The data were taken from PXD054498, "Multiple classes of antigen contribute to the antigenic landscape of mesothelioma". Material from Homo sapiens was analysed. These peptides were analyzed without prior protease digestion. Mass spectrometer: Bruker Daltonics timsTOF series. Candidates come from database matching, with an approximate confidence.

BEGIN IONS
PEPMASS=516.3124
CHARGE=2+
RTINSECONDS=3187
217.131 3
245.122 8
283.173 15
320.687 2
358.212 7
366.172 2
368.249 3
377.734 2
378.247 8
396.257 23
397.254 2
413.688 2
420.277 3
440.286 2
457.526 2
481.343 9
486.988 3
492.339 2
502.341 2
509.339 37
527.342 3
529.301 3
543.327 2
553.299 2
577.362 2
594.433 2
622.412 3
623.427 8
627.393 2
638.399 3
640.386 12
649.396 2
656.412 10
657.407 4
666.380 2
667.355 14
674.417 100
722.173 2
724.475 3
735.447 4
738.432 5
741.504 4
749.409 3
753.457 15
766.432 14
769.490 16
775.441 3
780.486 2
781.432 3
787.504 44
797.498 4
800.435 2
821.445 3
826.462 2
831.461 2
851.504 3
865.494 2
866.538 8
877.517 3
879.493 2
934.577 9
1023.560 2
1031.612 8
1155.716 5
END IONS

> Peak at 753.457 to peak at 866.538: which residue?
Observed difference: 113.081. Matching residue: leucine or isoleucine (L/I). Residue mass: 113.084.

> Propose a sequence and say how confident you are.
PFLPGKILF
Estimated probability: 99%

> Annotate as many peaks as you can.
217.131	a2
245.122	b2
283.173	PGK internal
320.687	b6^2+
358.212	b3
396.257	LPGK internal
397.254	LPGK internal isotope
502.341	y4-H2O
509.339	PGKIL internal
577.362	y5
640.386	b6
657.407	y6-NH3
674.417	y6
735.447	b7-H2O
753.457	b7
787.504	y7
866.538	b8
934.577	y8
1031.612	p

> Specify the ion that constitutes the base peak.
m/z 674.417 is y6: the last 6 residues (PGKILF), charge 1+.

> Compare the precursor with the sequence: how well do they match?
The error is -10.9 ppm, given a calculated m/z of 516.3180.